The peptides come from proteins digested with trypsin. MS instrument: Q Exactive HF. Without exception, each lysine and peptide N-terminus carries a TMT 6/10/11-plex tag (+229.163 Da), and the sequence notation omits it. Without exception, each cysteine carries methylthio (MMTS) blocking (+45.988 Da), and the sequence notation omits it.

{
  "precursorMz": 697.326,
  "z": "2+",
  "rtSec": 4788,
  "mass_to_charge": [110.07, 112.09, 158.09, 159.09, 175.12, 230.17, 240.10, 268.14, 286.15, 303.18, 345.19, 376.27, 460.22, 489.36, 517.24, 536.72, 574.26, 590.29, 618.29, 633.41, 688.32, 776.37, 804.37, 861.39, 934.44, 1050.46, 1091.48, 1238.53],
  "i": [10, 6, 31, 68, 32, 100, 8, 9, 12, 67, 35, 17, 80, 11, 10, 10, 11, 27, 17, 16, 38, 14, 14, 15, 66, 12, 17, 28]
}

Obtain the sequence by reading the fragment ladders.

Taking the precursor at m/z 697.326 with its charge of 2+, we get a neutral mass of 1392.637 Da.

y ions, from the C-terminus, starting at water plus a proton (19.018):
y1 175.12: +156.10 = R
y2 303.18: +128.06 = Q
y? 590.29: +287.11 = perhaps T + W (order unknown)
y? 776.37: +186.08 = W
y? 934.44: +158.07 = perhaps A + S, or G + T (order unknown)
MH+ minus the last y ion: 459.20 = a mass that would fit D + D, after taking off the terminal +229.16

b ions in order from the N-terminus, measured from a proton (1.007):
b1 345.19: +344.18 = D with the terminal +229.16
b2 460.22: +115.03 = D
b3 517.24: +57.02 = G
b4 618.29: +101.05 = T
b5 804.37: +186.08 = W
b6 861.39: +57.02 = G
b8 1091.48: +230.09 = perhaps E + T, or M + V (order unknown)
Gap from the last b ion to MH+ - H2O: 284.15 = perhaps Q + R (order unknown)

Partial sequence: DDGTWG<230.09>QR.

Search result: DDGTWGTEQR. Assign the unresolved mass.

- TE: calculated 230.090, observed 230.09
The peptide's calculated mass is 1392.647 Da.

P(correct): 0.99
Fragment matches:
- 112.09: R-NH3 immonium
- 158.09: y1-NH3+
- 159.09: W immonium
- 175.12: y1+
- 230.17: cleaved tag
- 286.15: y2-NH3+
- 303.18: y2+
- 345.19: b1+
- 460.22: b2+
- 517.24: b3+
- 590.29: y5+
- 618.29: b4+
- 688.32: prec-H2O++
- 776.37: y6+
- 804.37: b5+
- 861.39: b6+
- 934.44: y8+
- 1091.48: b8+